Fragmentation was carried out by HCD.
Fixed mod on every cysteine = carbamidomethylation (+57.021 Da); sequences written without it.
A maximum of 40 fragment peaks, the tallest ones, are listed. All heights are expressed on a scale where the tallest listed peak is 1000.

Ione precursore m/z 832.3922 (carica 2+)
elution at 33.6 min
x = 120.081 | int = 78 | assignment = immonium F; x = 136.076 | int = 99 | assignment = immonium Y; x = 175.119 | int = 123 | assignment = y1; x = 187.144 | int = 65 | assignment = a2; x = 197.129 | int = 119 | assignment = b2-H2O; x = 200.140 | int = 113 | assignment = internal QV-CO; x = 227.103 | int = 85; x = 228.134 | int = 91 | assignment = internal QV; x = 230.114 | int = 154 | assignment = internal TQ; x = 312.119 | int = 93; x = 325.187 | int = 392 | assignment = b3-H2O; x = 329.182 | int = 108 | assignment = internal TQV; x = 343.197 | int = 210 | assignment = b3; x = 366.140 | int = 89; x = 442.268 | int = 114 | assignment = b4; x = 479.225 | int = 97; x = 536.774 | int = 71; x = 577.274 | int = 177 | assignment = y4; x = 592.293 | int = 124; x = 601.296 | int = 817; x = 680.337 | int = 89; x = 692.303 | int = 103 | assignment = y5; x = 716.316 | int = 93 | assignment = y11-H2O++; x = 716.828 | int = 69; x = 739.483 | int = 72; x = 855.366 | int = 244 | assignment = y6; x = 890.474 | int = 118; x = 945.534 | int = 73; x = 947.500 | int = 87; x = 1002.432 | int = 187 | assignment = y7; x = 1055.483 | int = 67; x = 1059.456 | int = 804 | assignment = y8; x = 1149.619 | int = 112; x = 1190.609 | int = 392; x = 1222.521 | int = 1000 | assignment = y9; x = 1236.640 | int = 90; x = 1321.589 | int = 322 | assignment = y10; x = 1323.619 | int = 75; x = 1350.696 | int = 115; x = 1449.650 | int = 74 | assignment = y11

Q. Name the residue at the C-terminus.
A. Arginine, R.

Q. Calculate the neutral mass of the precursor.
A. 1662.770 Da, where the mass equals 2 times (m/z − 1.00728).

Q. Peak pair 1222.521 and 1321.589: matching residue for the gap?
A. They sit 99.068 apart, and that matches valine (V) (residue mass 99.068).

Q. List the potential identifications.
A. ITQVYGFYDECLR, probability 0.99

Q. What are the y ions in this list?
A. y1, y4, y5, y6, y7, y8, y9, y10 and y11.

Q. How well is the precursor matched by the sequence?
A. Compared with the calculated m/z (832.3929), the error amounts to -0.8 ppm.

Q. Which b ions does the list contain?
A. b3 and b4.